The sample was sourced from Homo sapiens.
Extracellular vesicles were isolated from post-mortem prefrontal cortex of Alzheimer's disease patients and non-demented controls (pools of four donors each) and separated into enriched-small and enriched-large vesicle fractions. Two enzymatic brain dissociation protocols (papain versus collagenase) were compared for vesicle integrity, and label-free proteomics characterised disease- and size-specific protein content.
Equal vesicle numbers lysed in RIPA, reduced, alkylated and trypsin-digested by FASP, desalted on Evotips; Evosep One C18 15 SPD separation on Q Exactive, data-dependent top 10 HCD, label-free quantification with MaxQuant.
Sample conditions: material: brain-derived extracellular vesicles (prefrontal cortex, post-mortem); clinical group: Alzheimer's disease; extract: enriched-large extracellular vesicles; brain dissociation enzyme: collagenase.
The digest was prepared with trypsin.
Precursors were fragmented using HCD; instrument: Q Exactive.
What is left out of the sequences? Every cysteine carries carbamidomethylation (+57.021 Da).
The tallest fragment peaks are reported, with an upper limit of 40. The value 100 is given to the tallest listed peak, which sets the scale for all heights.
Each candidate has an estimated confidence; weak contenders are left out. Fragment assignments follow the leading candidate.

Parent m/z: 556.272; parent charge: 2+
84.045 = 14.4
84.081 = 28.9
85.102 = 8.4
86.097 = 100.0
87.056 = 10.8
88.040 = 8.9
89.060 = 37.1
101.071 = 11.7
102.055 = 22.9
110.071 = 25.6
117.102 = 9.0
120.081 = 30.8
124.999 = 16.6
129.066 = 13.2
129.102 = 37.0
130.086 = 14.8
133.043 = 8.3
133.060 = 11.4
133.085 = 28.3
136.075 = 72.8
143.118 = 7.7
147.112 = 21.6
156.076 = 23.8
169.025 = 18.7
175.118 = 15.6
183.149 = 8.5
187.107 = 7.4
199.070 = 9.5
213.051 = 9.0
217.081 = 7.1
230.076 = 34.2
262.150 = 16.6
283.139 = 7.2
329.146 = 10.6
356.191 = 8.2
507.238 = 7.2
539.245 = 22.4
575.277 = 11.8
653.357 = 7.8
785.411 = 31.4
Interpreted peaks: 156.076 [y1 +H], 356.191 [y3 +SL], 653.357 [y6 +PSI], 129.066 [b2 +AG], 101.071 [a2], 84.045 [immonium E-H2O], 86.097 [immonium L/I], 87.056 [immonium N], 102.055 [immonium E], 110.071 [immonium H]
Best candidate: AGSENPSISLH 0.50